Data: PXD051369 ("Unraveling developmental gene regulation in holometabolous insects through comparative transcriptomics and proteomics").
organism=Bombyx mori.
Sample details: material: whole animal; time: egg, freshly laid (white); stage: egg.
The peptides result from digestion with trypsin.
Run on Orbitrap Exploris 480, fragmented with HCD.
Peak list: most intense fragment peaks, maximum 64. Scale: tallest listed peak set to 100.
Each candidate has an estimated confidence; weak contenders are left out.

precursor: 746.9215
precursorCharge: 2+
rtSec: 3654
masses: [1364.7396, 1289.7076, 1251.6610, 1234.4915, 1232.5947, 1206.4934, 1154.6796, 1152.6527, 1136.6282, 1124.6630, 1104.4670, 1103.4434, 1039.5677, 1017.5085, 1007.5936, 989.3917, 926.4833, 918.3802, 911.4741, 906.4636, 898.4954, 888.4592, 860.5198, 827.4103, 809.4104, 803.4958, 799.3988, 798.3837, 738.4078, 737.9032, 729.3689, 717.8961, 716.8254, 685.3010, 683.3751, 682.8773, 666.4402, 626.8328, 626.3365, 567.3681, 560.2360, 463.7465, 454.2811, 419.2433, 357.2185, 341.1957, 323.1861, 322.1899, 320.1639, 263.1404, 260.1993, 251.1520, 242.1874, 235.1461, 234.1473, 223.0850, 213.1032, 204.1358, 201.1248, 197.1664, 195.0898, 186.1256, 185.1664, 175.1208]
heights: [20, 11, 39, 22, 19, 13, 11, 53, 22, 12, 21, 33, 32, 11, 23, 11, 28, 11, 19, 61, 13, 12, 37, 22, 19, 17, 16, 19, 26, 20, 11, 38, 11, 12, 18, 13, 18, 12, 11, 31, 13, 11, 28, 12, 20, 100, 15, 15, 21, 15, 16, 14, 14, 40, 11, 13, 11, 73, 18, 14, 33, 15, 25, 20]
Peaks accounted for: 204.1358: y_2; 341.1957: y_3; 454.2811: y_4; 567.3681: y_5; 666.4402: y_6; 803.4958: y_7; 860.5198: y_8; 1007.5936: y_9; 1136.6282: y_10; 1251.6610: y_11; 626.3365: y_11^2; 1364.7396: y_12; 682.8773: y_12^2; 242.1874: b_2; 357.2185: b_3; 827.4103: b_7; 926.4833: b_8; 463.7465: b_8^2; 1039.5677: b_9; 1152.6527: b_10; 1289.7076: b_11; 186.1256: y_2-18; 323.1861: y_3-18; 809.4104: b_7-18; 1124.6630: a_10; 738.4078: precursor-17^2; 195.0898: internal-GH; 251.1520: internal-LH; 626.8328: y_11^2 13C; 683.3751: y_12^2 13C
Interpretation: KLDEFGHVLLHGK
How sure: 99%
Modified residues: none
Chemical formula: C69H109N19O18
Theoretical neutral mass: 1491.8198 Da
Bond coverage: 11 of 12
Protein match: carnitine O-palmitoyltransferase (101737109, A0A8R2AIX3)
Position in protein: 433-445
Organism: Bombyx mori
Order not fixed by the main ion series: G12-K13